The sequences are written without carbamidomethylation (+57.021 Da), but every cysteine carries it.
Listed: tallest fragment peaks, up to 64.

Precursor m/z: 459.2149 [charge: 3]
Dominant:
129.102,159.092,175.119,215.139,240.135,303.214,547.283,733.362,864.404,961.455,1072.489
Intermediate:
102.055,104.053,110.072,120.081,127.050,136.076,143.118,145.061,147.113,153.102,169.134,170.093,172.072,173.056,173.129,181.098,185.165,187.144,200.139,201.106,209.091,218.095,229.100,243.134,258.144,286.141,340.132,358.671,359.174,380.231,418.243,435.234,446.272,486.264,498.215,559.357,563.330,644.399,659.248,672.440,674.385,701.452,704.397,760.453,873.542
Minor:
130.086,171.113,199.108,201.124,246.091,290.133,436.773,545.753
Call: DGIEPMWEDKR
Chance of being right: 99%
Mods: none; Chemical formula: C59H90N16O20S; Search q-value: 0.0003; Order not shown by the fragments: D1-G2
Peak identities: 175.119 -> y1; 303.214 -> y2; 418.243 -> y3; 547.283 -> y4; 733.362 -> y5; 864.404 -> y6; 961.455 -> y7; 545.753 -> y8^2; 173.056 -> b2; 286.141 -> b3; 358.671 -> y5-NH3^2; 1072.489 -> y8-H2O; 145.061 -> a2; 258.144 -> a3; 143.118 -> internal GI-CO; 171.113 -> internal GI; 201.106 -> internal PM-CO; 215.139 -> internal IE-CO; 229.100 -> internal PM; 243.134 -> internal IE; 659.248 -> internal PMWED; 102.055 -> imm. E; 104.053 -> imm. M; 159.092 -> imm. W

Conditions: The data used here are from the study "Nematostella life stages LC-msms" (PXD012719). The sample was obtained from Nematostella vectensis. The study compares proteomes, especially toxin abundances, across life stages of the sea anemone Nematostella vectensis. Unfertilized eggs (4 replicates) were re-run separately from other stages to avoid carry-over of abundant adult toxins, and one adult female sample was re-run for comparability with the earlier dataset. The digest was prepared with trypsin. Acquired on Q Exactive. Where isotope peaks gave a fragment's charge, it was converted to its singly charged m/z.